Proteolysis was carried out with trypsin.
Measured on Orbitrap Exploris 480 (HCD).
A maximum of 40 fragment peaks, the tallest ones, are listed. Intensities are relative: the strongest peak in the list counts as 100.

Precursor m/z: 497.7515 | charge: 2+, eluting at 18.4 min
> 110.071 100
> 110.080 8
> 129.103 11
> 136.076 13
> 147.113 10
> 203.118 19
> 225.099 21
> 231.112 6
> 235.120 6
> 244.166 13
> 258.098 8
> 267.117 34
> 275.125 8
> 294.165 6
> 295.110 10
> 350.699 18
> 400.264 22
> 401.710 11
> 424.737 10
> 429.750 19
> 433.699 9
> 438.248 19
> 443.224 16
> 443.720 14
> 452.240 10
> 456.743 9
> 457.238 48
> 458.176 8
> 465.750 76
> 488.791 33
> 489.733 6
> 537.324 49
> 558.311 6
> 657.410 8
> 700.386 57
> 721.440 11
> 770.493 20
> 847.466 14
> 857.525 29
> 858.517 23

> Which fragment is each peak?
{"y1+": 147.113, "y2+": 244.166, "y3+": 400.264, "y4+": 537.324, "y5+": 700.386, "y5++": 350.699, "y6+": 847.466, "b2+": 295.110, "b3+": 458.176, "y1-H2O+": 129.103, "b2-CH4SO+": 231.112, "a2+": 267.117, "prec-CH4SO++": 465.750, "int(HR)": 294.165, "H immonium": 110.071, "Y immonium": 136.076}

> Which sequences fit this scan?
1) M[Oxidation]FYHRPK: firm, 99%